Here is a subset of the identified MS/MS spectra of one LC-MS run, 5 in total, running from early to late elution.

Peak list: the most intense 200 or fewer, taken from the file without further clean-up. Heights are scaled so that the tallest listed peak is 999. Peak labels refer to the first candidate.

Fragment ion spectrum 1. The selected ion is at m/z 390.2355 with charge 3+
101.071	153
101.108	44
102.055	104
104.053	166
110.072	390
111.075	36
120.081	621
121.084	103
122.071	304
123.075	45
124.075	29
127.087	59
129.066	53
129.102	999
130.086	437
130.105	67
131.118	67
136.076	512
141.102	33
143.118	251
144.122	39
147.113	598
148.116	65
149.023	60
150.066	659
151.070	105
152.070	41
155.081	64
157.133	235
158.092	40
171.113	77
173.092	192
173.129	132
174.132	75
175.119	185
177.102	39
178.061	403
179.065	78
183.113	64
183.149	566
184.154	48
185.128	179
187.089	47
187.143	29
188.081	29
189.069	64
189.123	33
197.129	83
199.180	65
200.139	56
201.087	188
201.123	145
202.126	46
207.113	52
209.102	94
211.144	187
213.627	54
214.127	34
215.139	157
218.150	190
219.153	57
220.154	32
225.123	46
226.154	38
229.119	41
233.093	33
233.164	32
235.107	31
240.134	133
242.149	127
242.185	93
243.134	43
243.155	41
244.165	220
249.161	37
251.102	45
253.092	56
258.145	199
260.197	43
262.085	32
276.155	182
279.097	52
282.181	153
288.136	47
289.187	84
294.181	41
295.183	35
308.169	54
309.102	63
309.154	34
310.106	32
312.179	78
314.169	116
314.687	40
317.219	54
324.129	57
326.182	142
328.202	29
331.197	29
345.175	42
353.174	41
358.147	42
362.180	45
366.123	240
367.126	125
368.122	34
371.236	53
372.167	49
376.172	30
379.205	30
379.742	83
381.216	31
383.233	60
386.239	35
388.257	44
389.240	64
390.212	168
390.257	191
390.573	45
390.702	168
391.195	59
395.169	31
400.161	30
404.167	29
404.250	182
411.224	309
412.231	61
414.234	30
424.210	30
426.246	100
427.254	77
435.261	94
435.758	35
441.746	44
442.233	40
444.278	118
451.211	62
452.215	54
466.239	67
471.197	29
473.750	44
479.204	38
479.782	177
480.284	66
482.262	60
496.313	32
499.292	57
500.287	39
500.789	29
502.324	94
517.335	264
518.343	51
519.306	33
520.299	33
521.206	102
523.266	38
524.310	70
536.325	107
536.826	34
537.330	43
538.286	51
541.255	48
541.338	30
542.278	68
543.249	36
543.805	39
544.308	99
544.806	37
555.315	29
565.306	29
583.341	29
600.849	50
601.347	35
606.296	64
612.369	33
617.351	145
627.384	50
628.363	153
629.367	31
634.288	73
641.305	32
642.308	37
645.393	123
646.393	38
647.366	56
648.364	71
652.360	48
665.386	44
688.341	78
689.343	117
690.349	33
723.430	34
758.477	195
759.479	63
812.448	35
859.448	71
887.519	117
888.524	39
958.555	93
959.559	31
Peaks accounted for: 101.071 [imm. Q], 101.108 [imm. K], 102.055 [imm. E], 129.102 [y1-H2O], 130.086 [y1-NH3], 130.105 [y1-H2O M+1], 147.113 [y1], 148.116 [y1 M+1], 183.149 [a2], 184.154 [a2 M+1], 211.144 [b2], 258.145 [y2-H2O], 276.155 [y2], 282.181 [b3], 314.169 [int LAE], 314.687 [y5-NH3(2+)], 379.742 [y6(2+)], 386.239 [y3-H2O], 404.250 [y3], 411.224 [b4], 412.231 [b4 M+1], 427.254 [int LAEL], 435.261 [y7-H2O(2+)], 435.758 [y7-H2O(2+) M+1], 442.233 [int AELQ], 479.782 [y8(2+)], 480.284 [y8(2+) M+1], 496.313 [a5], 517.335 [y4], 518.343 [y4 M+1], 524.310 [b5], 536.325 [y9(2+)], 536.826 [y9(2+) M+1], 537.330 [y9(2+) M+2], 627.384 [y5-H2O], 628.363 [y5-NH3], 629.367 [y5-NH3 M+1], 645.393 [y5], 646.393 [y5 M+1], 758.477 [y6], 759.479 [y6 M+1], 887.519 [y7], 888.524 [y7 M+1], 958.555 [y8], 959.559 [y8 M+1]
Matches:
1) PLAELQLKEK, near certain
Modified residues: none; Precursor mass error: -1.4 ppm; Intensity explained: 34%; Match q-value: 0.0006; Organism: Mus musculus

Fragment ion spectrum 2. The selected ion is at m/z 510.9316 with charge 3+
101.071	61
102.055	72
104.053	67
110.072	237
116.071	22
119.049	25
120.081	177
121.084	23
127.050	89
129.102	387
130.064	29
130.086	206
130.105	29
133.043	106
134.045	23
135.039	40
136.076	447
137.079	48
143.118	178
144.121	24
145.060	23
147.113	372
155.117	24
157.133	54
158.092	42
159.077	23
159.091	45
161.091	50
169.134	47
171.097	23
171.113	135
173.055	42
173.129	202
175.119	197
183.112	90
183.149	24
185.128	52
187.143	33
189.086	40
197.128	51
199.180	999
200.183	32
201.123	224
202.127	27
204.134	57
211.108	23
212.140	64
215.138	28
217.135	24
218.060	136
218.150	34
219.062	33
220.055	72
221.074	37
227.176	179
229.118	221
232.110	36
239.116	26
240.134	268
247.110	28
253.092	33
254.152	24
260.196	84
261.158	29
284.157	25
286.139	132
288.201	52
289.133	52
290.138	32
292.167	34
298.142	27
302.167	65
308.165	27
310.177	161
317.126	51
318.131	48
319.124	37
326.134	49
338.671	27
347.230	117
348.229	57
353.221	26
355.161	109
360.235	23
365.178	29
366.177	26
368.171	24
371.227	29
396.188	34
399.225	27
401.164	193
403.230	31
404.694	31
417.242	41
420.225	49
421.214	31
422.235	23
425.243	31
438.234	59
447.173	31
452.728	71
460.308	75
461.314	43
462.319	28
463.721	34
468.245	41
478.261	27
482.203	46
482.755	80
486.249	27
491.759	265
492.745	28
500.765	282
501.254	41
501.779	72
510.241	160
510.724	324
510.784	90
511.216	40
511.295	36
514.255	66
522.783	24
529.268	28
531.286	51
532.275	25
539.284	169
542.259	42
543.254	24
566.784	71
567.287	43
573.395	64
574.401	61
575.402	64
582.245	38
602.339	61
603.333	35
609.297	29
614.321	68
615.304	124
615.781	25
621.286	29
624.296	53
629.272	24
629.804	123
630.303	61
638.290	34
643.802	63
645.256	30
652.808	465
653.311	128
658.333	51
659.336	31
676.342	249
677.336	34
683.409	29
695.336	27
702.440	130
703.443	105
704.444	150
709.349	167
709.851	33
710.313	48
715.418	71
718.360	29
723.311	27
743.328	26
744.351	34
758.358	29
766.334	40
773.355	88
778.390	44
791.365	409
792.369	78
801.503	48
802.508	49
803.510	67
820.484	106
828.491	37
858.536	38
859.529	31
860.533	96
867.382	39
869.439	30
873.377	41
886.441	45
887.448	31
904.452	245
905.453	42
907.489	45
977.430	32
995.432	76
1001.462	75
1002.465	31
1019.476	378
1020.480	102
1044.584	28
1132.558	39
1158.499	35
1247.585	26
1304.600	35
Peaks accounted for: 101.071 [imm. Q], 110.072 [imm. H], 129.102 [y1-H2O], 130.086 [y1-NH3], 130.105 [y1-H2O M+1], 136.076 [imm. Y], 137.079 [imm. Y M+1], 143.118 [int LG-CO], 144.121 [int LG-CO M+1], 145.060 [int GS[Formyl]-CO], 147.113 [y1], 171.113 [int LG], 173.055 [int GS[Formyl]], 199.180 [a2], 200.183 [a2 M+1], 201.123 [int S[Formyl]I-CO], 202.127 [int S[Formyl]I-CO M+1], 211.108 [y3-NH3(2+)], 227.176 [b2], 229.118 [int S[Formyl]I], 253.092 [int DH], 286.139 [int LGS[Formyl]], 292.167 [y2-H2O], 310.177 [y2], 338.671 [y5(2+)], 366.177 [int IDH], 371.227 [a4], 396.188 [y6(2+)], 399.225 [b4], 401.164 [int GS[Formyl]ID], 420.225 [y3-H2O], 421.214 [y3-NH3], 438.234 [y3], 452.728 [y7(2+)], 539.284 [y4], 566.784 [y9(2+)], 567.287 [y9(2+) M+1], 615.781 [y10-NH3(2+)], 624.296 [y10(2+)], 643.802 [y11-H2O(2+)], 652.808 [y11(2+)], 653.311 [y11(2+) M+1], 658.333 [y5-H2O], 659.336 [y5-H2O M+1], 676.342 [y5], 709.349 [y12(2+)], 709.851 [y12(2+) M+1], 773.355 [y6-H2O], 791.365 [y6], 792.369 [y6 M+1], 886.441 [y7-H2O], 887.448 [y7-H2O M+1], 904.452 [y7], 905.453 [y7 M+1], 1001.462 [y8-H2O], 1002.465 [y8-H2O M+1], 1019.476 [y8], 1020.480 [y8 M+1], 1132.558 [y9], 1247.585 [y10], 1304.600 [y11]
Matches:
1) LLGS[Formyl]IDIDHTQYK, very likely
Modified residues: formylation on S4; Precursor mass error: +0.3 ppm; Intensity explained: 49%; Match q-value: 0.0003

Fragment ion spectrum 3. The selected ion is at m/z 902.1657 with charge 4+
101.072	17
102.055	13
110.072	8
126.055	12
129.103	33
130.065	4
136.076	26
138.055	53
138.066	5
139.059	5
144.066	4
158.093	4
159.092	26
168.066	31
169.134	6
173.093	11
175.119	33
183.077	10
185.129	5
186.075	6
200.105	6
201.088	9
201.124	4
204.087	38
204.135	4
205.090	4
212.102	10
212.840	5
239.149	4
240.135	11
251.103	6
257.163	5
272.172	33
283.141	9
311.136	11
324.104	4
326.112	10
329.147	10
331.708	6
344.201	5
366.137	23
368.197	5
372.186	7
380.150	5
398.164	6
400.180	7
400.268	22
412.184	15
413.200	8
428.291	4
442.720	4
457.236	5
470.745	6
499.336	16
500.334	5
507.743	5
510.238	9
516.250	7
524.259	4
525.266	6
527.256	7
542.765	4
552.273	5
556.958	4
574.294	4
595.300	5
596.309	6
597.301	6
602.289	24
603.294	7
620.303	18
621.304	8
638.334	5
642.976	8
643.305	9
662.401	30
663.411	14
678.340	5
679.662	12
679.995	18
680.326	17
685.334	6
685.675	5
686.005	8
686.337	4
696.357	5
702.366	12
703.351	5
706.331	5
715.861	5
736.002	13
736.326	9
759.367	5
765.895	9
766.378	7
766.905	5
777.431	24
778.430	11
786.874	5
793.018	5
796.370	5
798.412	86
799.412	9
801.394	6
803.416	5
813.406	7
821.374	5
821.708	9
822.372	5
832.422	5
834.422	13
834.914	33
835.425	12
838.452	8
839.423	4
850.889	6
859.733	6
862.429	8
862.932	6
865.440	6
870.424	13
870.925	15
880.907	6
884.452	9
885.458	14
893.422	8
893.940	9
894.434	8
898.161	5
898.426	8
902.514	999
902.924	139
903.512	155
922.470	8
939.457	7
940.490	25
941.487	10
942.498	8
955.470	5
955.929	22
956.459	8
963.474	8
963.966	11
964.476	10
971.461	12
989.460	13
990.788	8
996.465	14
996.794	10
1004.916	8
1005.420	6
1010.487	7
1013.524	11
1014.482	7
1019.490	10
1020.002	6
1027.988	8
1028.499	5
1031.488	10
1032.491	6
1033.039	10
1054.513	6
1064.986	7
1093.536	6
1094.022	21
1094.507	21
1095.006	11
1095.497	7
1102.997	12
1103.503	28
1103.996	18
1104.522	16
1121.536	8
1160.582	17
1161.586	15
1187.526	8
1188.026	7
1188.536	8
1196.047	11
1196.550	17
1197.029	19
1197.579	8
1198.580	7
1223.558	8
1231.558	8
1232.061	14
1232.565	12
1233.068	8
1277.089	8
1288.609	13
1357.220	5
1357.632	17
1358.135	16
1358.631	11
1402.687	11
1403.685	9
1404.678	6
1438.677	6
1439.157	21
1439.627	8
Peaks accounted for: 101.072 [imm. Q], 102.055 [a1], 110.072 [imm. H], 136.076 [imm. Y], 158.093 [y1-NH3], 159.092 [imm. W], 173.093 [a2], 175.119 [y1], 183.077 [b2-H2O], 201.088 [b2], 272.172 [y2], 283.141 [int PNA], 311.136 [b3-H2O], 329.147 [b3], 331.708 [y5(2+)], 400.268 [y3], 412.184 [int PNAE], 442.720 [b8-H2O(2+)], 457.236 [b4], 470.745 [y7(2+)], 499.336 [y4], 516.250 [b9(2+)], 525.266 [int PNAEL], 552.273 [y8(2+)], 596.309 [int PNAELA], 602.289 [b5-H2O], 603.294 [b5-H2O M+1], 620.303 [b5], 621.304 [b5 M+1], 662.401 [y5], 685.334 [y16(3+)], 765.895 [y12(2+)], 777.431 [y6], 778.430 [y6 M+1], 813.406 [b7-H2O], 821.374 [y19(3+)], 821.708 [y19(3+) M+1], 834.422 [y13(2+)], 922.470 [y7-H2O], 940.490 [y7], 941.487 [y7 M+1], 942.498 [y7 M+2], 963.474 [y15(2+)], 1031.488 [b9], 1032.491 [b9 M+1], 1102.997 [y17(2+)], 1103.503 [y17(2+) M+1], 1103.996 [y17(2+) M+2], 1160.582 [y9], 1161.586 [y9 M+1], 1187.526 [y18-NH3(2+)], 1188.026 [y18-NH3(2+) M+1], 1188.536 [y18-NH3(2+) M+2], 1196.047 [y18(2+)], 1196.550 [y18(2+) M+1], 1197.579 [b11-H2O], 1198.580 [b11-H2O M+1], 1223.558 [b20(2+)], 1231.558 [y19(2+)], 1232.061 [y19(2+) M+1], 1232.565 [y19(2+) M+2], 1233.068 [y19(2+) M+3], 1402.687 [y11], 1403.685 [y11 M+1], 1404.678 [y11 M+2]
Matches:
1) EAQKYPNAELAWC[Trioxidation]QEEHKNQGYYDYVKPR, very likely
Modified residues: trioxidation on C13; Precursor mass error: +0.5 ppm; Intensity explained: 23%; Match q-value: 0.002; Organism: Mus musculus

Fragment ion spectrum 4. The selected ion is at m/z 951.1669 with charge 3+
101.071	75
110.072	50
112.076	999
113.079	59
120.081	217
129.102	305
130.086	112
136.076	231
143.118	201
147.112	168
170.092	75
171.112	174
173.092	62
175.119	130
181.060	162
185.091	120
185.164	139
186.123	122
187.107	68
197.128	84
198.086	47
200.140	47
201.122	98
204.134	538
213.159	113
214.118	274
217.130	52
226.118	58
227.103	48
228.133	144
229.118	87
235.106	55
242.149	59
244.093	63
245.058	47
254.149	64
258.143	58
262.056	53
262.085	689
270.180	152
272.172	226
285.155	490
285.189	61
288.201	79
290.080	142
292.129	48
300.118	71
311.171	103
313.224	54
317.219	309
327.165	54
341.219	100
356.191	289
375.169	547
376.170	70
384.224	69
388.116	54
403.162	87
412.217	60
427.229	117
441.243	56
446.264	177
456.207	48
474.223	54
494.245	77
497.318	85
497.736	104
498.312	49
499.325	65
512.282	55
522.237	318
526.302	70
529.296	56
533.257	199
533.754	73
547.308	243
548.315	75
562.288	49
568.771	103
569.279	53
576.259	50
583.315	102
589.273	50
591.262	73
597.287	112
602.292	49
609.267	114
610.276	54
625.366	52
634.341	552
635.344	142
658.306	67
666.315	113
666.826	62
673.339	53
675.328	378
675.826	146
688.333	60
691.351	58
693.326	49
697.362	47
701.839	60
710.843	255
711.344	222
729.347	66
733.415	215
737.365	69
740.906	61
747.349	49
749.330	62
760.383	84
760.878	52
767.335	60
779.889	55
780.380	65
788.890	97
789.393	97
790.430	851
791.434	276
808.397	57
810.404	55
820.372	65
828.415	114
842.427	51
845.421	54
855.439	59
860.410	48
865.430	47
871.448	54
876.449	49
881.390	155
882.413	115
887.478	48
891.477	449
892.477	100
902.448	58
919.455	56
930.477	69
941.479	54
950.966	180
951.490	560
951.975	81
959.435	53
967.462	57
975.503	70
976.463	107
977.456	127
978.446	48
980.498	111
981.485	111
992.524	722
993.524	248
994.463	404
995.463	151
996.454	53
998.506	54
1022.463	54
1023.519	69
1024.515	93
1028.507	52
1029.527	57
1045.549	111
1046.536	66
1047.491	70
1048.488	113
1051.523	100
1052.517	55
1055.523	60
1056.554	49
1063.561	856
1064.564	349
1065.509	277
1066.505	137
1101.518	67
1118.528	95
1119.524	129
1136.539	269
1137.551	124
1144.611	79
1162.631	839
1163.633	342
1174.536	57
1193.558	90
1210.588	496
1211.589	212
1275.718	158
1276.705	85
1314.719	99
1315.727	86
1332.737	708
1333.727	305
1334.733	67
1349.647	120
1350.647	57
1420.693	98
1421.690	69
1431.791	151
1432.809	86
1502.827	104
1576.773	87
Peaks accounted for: 120.081 [imm. F], 129.102 [y1-H2O], 130.086 [y1-NH3], 143.118 [int AV-CO], 147.112 [y1], 171.112 [int AV], 173.092 [int AT], 185.164 [int IV-CO], 186.123 [y2-H2O], 187.107 [y2-NH3], 198.086 [b2-CH4SO], 200.140 [int NI-CO], 204.134 [y2], 213.159 [int IV], 214.118 [int GK[Formyl]], 228.133 [int NI], 235.106 [int FS], 245.058 [b2-NH3], 258.143 [int TGV], 262.085 [b2], 270.180 [int VGI], 285.155 [int AGK[Formyl]], 292.129 [int FSG], 311.171 [b3-CH4SO], 317.219 [y3], 341.219 [int AVGI], 356.191 [int AAGK[Formyl]], 375.169 [b3], 376.170 [b3 M+1], 384.224 [int GK[Formyl]AV], 446.264 [y4], 494.245 [a4], 522.237 [b4], 529.296 [y5-H2O], 547.308 [y5], 548.315 [y5 M+1], 591.262 [b5-H2O], 602.292 [b6-CH4SO], 609.267 [b5], 610.276 [b5 M+1], 634.341 [y6], 635.344 [y6 M+1], 666.315 [b13-H2O(2+)], 675.328 [b13(2+)], 675.826 [b13(2+) M+1], 701.839 [b14-H2O(2+)], 710.843 [b14(2+)], 711.344 [b14(2+) M+1], 733.415 [y7], 749.330 [b7-H2O], 760.383 [b15(2+)], 760.878 [b15(2+) M+1], 767.335 [b7], 779.889 [b16-H2O(2+)], 780.380 [b16-NH3(2+)], 788.890 [b16(2+)], 789.393 [b16(2+) M+1], 790.430 [y8], 791.434 [y8 M+1], 881.390 [b8], 891.477 [y9], 892.477 [y9 M+1], 930.477 [b19(2+)], 975.503 [y10-NH3], 976.463 [b9-H2O], 992.524 [y10], 993.524 [y10 M+1], 994.463 [b9], 995.463 [b9 M+1], 1045.549 [y11-H2O], 1046.536 [y11-NH3], 1047.491 [b10-H2O], 1048.488 [b10-NH3], 1051.523 [b22-NH3(2+)], 1063.561 [y11], 1064.564 [y11 M+1], 1065.509 [b10], 1066.505 [b10 M+1], 1118.528 [b11-H2O], 1119.524 [b11-NH3], 1136.539 [b11], 1137.551 [b11 M+1], 1144.611 [y12-H2O], 1162.631 [y12], 1163.633 [y12 M+1], 1193.558 [b12], 1275.718 [y13], 1314.719 [y14-H2O], 1315.727 [y14-H2O M+1], 1332.737 [y14], 1349.647 [b13], 1350.647 [b13 M+1], 1420.693 [b14], 1421.690 [b14 M+1], 1431.791 [y15], 1502.827 [y16], 1576.773 [b16]
Matches:
1) NM[Oxidation]LFSGTNIAAGK[Formyl]AVGIVATTGVSTEIGK, very likely
Modified residues: oxidation on M2 and formylation on K13; Precursor mass error: -0.3 ppm; Intensity explained: 66%; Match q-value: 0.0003; Organism: Mus musculus

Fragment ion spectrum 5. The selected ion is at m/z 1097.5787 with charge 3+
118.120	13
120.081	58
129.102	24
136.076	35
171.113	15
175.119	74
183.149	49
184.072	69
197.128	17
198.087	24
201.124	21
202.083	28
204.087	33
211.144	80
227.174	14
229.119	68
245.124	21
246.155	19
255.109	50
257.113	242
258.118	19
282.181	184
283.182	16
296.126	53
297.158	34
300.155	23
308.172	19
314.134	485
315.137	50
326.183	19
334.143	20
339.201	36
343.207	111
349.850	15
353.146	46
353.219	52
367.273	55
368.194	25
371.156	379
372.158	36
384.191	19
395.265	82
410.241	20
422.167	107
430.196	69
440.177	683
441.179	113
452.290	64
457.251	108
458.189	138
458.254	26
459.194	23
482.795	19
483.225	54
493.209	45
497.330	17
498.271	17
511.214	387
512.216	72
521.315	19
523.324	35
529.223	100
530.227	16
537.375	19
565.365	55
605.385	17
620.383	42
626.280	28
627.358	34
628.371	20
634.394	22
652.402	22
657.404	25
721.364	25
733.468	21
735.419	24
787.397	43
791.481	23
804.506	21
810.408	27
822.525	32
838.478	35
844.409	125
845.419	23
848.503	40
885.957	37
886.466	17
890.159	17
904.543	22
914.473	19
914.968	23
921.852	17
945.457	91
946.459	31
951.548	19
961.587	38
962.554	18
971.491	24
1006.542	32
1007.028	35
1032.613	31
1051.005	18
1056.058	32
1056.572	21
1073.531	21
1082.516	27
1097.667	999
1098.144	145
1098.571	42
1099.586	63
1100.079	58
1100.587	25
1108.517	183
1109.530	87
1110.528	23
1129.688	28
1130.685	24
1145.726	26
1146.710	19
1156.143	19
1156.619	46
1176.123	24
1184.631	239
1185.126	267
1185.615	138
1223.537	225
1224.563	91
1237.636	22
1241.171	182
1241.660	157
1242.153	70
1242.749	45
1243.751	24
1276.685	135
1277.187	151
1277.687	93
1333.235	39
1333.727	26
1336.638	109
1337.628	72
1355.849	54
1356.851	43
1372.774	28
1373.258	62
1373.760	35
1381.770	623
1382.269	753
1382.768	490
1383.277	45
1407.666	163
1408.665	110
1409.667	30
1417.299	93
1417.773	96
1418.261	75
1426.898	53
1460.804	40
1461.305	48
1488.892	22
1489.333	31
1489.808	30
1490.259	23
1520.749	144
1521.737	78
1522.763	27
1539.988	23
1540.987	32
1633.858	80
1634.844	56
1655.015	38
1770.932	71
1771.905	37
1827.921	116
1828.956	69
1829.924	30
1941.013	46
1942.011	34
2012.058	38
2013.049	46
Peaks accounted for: 136.076 [imm. Y], 171.113 [int LG], 175.119 [y1], 183.149 [int PL-CO], 184.072 [int GGS-H2O], 201.124 [int LS], 202.083 [int GGS], 211.144 [int PL], 227.174 [int LL], 229.119 [a2], 246.155 [y2], 257.113 [b2], 258.118 [b2 M+1], 282.181 [int APL], 283.182 [int APL M+1], 296.126 [b3-H2O], 300.155 [int AID], 308.172 [int LGH], 314.134 [b3], 315.137 [b3 M+1], 326.183 [y3-NH3], 343.207 [y3], 353.146 [b4-H2O], 353.219 [int APLA], 371.156 [b4], 372.158 [b4 M+1], 395.265 [int PLAI], 430.196 [a5], 440.177 [b5-H2O], 441.179 [b5-H2O M+1], 452.290 [int PLAIG], 457.251 [y4], 458.189 [b5], 458.254 [y4 M+1], 459.194 [b5 M+1], 511.214 [b6-H2O], 512.216 [b6-H2O M+1], 529.223 [b6], 530.227 [b6 M+1], 626.280 [b7], 627.358 [y6], 721.364 [b8-H2O], 787.397 [y7], 810.408 [b9], 844.409 [y8], 845.419 [y8 M+1], 885.957 [y16(2+)], 886.466 [y16(2+) M+1], 914.473 [y17(2+)], 914.968 [y17(2+) M+1], 945.457 [y9], 946.459 [y9 M+1], 1006.542 [y19(2+)], 1056.058 [y20(2+)], 1099.586 [y21(2+)], 1100.079 [y21(2+) M+1], 1100.587 [y21(2+) M+2], 1108.517 [y10], 1109.530 [y10 M+1], 1110.528 [y10 M+2], 1176.123 [y23-NH3(2+)], 1184.631 [y23(2+)], 1185.126 [y23(2+) M+1], 1223.537 [y11], 1241.171 [y24(2+)], 1276.685 [y25(2+)], 1277.187 [y25(2+) M+1], 1277.687 [y25(2+) M+2], 1333.235 [y26(2+)], 1333.727 [y26(2+) M+1], 1336.638 [y12], 1372.774 [y27-H2O(2+)], 1373.258 [y27-NH3(2+)], 1373.760 [y27-NH3(2+) M+1], 1381.770 [y27(2+)], 1382.269 [y27(2+) M+1], 1382.768 [y27(2+) M+2], 1383.277 [y27(2+) M+3], 1407.666 [y13], 1408.665 [y13 M+1], 1409.667 [y13 M+2], 1417.299 [y28(2+)], 1417.773 [b29(2+)], 1460.804 [y29(2+)], 1461.305 [y29(2+) M+1], 1489.333 [y30(2+)], 1520.749 [y14], 1633.858 [y15], 1770.932 [y16], 1827.921 [y17], 1941.013 [y18], 1942.011 [y18 M+1], 2012.058 [y19], 2013.049 [y19 M+1]
Matches:
1) [Formyl]-DLGGSAPLAIGLSVALGHLLAIDYTGC[Carbamidomethyl]GINPAR, very likely
Modified residues: formylation on the N-terminus and carbamidomethylation on C27; Precursor mass error: +0.4 ppm; Intensity explained: 70%; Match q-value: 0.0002; Organism: Mus musculus

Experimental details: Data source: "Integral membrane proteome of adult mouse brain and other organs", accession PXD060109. Sampled organism(s): Mus musculus. Label-free quantitative proteomics of integral membrane fractions from brain and other organs of adult wild-type mice, used to compare the abundance of calcium transport systems (PMCA, NCX, SERCA) across tissues. There is one run per tissue. Conditions of this sample: genotype: wild type; material: skeletal muscle; extract: integral membrane fraction (carbonate-extracted); time: adult. The peptides come from proteins digested with trypsin.